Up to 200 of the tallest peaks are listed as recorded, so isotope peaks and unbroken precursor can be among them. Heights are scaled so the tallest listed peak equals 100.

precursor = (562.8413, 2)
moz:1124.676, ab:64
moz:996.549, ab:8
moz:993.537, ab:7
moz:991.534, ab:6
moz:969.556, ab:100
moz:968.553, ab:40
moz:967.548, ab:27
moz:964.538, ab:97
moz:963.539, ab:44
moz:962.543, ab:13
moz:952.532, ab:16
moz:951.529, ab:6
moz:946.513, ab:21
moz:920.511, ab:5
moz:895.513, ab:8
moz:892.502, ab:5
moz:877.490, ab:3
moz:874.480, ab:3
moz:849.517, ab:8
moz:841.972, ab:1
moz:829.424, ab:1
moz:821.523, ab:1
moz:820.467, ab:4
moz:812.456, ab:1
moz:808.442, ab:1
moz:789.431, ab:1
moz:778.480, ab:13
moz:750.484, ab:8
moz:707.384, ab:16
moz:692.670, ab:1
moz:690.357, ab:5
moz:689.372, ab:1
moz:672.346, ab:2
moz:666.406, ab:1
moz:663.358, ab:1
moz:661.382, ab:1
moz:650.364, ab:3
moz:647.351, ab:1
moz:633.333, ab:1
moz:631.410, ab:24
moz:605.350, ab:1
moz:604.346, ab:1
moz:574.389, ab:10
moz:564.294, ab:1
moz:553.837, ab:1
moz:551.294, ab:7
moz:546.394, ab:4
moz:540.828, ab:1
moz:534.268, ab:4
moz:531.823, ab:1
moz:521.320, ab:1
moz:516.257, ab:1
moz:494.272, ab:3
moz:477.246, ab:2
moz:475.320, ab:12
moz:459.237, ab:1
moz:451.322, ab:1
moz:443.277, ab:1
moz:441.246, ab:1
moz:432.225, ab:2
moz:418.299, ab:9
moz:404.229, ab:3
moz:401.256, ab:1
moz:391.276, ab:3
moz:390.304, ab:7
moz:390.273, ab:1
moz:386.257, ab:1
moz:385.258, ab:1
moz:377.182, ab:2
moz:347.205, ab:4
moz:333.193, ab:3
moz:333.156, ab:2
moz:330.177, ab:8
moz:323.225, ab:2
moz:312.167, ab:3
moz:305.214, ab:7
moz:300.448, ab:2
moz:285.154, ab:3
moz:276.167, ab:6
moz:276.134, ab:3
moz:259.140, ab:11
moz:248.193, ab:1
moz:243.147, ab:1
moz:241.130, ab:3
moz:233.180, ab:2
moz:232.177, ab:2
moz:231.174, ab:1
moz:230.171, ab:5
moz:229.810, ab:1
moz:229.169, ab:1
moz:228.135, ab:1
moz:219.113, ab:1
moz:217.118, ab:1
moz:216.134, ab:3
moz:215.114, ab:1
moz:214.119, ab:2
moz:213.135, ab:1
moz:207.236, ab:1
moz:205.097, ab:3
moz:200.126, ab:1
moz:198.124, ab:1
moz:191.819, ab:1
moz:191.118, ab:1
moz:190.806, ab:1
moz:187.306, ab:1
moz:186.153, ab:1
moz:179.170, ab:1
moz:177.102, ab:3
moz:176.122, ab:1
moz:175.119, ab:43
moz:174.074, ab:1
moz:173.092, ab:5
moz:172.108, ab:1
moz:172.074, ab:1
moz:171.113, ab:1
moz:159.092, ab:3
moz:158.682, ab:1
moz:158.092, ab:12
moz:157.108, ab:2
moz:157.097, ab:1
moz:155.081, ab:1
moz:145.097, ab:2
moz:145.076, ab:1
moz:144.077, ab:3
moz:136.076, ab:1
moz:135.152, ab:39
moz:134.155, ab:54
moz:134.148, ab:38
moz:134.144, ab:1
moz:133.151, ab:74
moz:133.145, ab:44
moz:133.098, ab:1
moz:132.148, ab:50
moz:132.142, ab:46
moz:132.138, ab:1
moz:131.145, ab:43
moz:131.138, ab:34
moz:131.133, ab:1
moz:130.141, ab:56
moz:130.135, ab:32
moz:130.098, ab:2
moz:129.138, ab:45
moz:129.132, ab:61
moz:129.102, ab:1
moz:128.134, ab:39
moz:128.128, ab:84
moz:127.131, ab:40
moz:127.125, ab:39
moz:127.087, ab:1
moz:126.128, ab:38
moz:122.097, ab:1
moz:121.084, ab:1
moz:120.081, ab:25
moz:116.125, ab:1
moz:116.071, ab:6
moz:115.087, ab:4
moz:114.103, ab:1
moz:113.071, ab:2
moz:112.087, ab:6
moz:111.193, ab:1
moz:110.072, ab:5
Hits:
- (+304.21)-LGVGFATR (99%)
Formula: C45[13C]7H86N12[15N]2O13
Calculated monoisotopic mass: 1123.6674 Da
Precursor mass error: +0.5 ppm
Matched intensity: 69%
Observed mass: 1123.668 Da
Order not shown by the fragments: none
What each peak is:
y1 175.119
y2 276.167
y3 347.205
y4 494.272
y5 551.294
y6 650.364
y7 707.384
b1 418.299
b2 475.320
b3 574.389
b4 631.410
b5 778.480
b6 849.517
y1-H2O 157.108
y1-NH3 158.092
y2-NH3 259.140
y3-NH3 330.177
y4-NH3 477.246
y5-NH3 534.268
y6-NH3 633.333
y7-H2O 689.372
y7-NH3 690.357
a1 390.304
a3 546.394
a5 750.484
a6 821.523
precursor-H2O++ 553.837
precursor 1124.676
internal GVG 214.119
internal GFA 276.134
internal GFAT 377.182
R-NH3 immonium 112.087
F immonium 120.081
tag ion 305.214
reporter 126.128
reporter 127.125
reporter 127.131
reporter 128.128
reporter 128.134
reporter 129.132
reporter 129.138
reporter 130.135
reporter 130.141
reporter 131.133
reporter 131.138
reporter 131.145
reporter 132.138
reporter 132.142
reporter 132.148
reporter 133.145
reporter 133.151
reporter 134.144
reporter 134.148
reporter 134.155
reporter 135.152
F immonium M+1 121.084
y1 M+1 176.122

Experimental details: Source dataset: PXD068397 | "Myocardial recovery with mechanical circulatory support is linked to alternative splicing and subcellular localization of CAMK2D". The biological material was derived from Homo sapiens. The peptides come from proteins digested with trypsin. Acquisition was done on Q Exactive HF-X. Fragments with a clear isotope pattern were recalculated as singly charged ions.